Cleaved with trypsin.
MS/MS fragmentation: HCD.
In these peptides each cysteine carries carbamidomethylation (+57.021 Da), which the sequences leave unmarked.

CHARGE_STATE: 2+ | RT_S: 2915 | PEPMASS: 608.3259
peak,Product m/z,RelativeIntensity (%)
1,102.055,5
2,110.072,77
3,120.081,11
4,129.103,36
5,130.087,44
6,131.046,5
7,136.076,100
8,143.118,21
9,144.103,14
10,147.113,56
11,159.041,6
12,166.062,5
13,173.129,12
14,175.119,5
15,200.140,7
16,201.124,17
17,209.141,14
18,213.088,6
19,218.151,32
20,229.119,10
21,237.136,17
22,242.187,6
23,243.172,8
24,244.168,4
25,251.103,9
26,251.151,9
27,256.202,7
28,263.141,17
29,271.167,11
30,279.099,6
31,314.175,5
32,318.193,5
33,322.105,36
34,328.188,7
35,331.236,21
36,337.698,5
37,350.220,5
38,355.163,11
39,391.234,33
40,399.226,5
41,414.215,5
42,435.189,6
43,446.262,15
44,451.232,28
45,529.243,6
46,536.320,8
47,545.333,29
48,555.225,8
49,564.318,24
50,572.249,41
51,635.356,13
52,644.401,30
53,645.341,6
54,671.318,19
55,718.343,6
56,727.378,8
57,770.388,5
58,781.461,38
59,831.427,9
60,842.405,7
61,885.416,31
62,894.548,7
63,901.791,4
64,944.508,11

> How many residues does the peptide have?
Residues: 10.

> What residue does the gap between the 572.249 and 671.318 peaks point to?
The gap equals 99.069 and corresponds to valine (V), which has a residue mass of 99.068.

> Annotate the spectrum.
147.113	y1
218.151	y2
331.236	y3
446.262	y4
545.333	y5
644.401	y6
781.461	y7
391.234	y7^2
894.548	y8
159.041	b1
322.105	b2
435.189	b3
572.249	b4
671.318	b5
770.388	b6
885.416	b7
129.103	y1-H2O
130.087	y1-NH3
200.140	y2-H2O
201.124	y2-NH3
131.046	a1
209.141	HV-CO internal
229.119	DL internal
237.136	HV internal
251.151	IH internal
314.175	VVD internal
328.188	VDL internal
350.220	IHV internal
399.226	VDLA internal
414.215	YIH internal
451.232	HVVD internal
110.072	immonium H
136.076	immonium Y

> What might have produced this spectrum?
(carb)-DYIHVVDLAK, 99%

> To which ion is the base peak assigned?
m/z: 136.076 | Ion: immonium Y | Description: the immonium ion of tyrosine

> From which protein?
UDP-glucose 4-epimerase (GALE, Q14376), residues 240 to 249.

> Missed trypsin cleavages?
Zero.

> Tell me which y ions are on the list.
y1, y2, y3, y4, y5, y6, y7 and y8.